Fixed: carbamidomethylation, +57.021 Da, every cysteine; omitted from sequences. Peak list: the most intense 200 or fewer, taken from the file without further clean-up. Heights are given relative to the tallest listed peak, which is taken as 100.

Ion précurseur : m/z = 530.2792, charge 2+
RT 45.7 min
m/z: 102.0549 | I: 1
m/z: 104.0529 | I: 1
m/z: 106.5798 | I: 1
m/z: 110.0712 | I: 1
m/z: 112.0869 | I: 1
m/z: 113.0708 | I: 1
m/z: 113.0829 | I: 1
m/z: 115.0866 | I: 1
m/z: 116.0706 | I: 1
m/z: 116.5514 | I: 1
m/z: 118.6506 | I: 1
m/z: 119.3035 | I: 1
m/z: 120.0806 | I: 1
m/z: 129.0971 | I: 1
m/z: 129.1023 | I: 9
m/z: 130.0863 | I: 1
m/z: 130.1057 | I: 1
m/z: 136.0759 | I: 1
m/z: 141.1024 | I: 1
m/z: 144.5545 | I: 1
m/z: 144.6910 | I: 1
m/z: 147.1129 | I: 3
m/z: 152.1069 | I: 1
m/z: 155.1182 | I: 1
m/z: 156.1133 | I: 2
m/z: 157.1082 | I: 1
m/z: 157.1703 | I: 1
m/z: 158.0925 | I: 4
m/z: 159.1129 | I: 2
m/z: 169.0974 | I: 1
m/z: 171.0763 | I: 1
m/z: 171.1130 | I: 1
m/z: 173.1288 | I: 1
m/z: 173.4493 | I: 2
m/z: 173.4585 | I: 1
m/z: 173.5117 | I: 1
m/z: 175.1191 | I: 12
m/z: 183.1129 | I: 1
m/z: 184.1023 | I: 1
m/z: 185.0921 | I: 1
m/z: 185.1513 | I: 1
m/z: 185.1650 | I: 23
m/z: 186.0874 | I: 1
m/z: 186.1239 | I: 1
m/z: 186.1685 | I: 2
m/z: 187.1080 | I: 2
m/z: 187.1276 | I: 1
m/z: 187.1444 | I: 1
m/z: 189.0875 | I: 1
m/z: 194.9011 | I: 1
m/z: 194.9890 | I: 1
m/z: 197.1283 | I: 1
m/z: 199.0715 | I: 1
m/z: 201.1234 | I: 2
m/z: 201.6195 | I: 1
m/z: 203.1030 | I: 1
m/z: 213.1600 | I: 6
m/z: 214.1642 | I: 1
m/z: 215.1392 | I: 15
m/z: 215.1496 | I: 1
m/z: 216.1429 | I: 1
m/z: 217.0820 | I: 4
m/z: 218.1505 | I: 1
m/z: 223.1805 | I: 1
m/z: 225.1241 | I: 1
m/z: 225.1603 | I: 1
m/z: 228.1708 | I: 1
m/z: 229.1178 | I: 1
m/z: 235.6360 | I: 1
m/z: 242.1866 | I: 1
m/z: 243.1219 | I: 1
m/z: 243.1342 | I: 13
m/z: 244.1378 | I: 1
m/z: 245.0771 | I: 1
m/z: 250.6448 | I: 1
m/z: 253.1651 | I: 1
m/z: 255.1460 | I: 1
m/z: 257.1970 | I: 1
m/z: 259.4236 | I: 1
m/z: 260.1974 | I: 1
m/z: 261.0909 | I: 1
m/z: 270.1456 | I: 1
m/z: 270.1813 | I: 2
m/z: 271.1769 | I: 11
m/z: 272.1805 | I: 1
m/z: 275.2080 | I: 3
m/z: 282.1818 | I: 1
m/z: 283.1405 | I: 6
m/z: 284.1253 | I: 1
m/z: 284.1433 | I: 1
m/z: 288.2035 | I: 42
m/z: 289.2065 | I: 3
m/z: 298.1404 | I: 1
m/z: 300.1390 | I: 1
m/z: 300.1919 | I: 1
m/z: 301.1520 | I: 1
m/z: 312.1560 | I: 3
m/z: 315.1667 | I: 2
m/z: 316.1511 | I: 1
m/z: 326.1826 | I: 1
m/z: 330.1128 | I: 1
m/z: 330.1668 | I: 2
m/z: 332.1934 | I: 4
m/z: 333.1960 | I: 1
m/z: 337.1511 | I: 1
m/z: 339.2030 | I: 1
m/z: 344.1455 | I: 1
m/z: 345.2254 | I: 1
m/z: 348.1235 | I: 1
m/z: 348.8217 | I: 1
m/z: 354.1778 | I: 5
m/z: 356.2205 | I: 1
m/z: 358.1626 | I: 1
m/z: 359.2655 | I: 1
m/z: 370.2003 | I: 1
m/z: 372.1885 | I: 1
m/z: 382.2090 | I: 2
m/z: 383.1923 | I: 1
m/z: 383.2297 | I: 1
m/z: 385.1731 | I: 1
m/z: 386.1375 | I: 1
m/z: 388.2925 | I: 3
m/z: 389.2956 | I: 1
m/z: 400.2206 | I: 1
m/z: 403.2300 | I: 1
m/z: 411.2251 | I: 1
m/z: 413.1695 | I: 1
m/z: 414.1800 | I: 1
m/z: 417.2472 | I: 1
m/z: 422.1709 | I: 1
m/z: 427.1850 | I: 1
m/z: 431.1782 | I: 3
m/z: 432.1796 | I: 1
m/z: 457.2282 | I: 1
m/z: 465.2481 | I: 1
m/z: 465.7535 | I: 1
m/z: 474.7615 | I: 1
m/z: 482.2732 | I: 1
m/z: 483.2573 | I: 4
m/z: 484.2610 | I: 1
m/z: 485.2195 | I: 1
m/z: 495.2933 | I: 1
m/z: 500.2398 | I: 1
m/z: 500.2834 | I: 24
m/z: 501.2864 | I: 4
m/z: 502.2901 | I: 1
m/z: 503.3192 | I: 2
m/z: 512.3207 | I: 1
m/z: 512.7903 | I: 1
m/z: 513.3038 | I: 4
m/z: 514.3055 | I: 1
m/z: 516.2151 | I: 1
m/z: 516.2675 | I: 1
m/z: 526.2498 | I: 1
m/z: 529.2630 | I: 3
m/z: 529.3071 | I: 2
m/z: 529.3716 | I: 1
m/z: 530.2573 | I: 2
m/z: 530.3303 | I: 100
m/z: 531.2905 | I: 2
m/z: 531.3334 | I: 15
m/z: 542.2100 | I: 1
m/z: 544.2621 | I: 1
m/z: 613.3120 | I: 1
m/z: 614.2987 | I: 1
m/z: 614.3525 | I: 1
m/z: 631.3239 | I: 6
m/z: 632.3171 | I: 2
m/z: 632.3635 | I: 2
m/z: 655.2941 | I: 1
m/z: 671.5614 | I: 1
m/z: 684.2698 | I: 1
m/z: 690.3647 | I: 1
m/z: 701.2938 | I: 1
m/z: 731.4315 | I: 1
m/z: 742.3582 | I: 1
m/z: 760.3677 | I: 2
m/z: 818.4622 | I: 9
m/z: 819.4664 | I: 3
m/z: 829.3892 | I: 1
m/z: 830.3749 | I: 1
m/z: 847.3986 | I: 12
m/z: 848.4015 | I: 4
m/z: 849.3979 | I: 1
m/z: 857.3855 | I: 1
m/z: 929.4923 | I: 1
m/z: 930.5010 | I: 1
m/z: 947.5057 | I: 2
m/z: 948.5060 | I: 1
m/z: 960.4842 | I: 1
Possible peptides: {"VLSEMPANAK": "secure"}
Modified residues: none
Formula: C45H78N12O15S
Calculated monoisotopic mass: 1058.5430 Da
Precursor error: +0.8 ppm
Share of listed intensity explained: 28%
Protein's organism: Fusobacterium nucleatum
Marked peaks:
y_1 +K: 147.1129
y_2 +A: 218.1505
y_3 +N: 332.1934
y_4 +A: 403.2300
y_5 +P: 500.2834
y_5²⁺: 250.6448
y_6 +M: 631.3239
y_7 +E: 760.3677
y_8 +S: 847.3986
y_9 +L: 960.4842
b_2 +VL: 213.1600
b_3 +S: 300.1919
y_1-H2O: 129.1023
y_1-NH3: 130.0863
y_2-NH3: 201.1234
y_3-NH3: 315.1667
y_5-NH3: 483.2573
y_6-NH3: 614.2987
y_7-H2O: 742.3582
y_8-H2O: 829.3892
y_8-NH3: 830.3749
b_3-H2O: 282.1818
b_4-H2O: 411.2251
a_2: 185.1650
internal-PAN: 283.1405
internal-MPA: 300.1390
internal-SEM-H2O: 330.1128
internal-SEM: 348.1235
internal-PANA: 354.1778
internal-MPAN: 414.1800
imm. E: 102.0549
imm. M: 104.0529
y_1-H2O M+1: 130.1057
a_2 M+1: 186.1685
b_2 M+1: 214.1642
internal-PAN M+1: 284.1433
y_3 M+1: 333.1960
y_5-NH3 M+1: 484.2610
y_5 M+1: 501.2864
y_5 M+2: 502.2901
y_8 M+1: 848.4015
y_8 M+2: 849.3979
Another precursor seems to contribute: LESVEDLKK, 2+, precursor 530.80. Ions: b_2 243.1342, y_2 275.2080, b_3 330.1668, y_3 388.2925, y_4 503.3192, y_5 632.3635, y_6 731.4315, y_7 818.4622, y_8 947.5057

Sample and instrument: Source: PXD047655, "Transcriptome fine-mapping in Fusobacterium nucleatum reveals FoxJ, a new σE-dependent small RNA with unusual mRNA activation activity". The sample analysed here came from Fusobacterium nucleatum subsp. nucleatum ATCC 23726. Conditions of this sample: strain: ATCC 23726; material: cells; genome: NZ_CP028109.1. Protein digestion was performed with trypsin. Mass spectrometer: Orbitrap Fusion. Fragmentation method: HCD.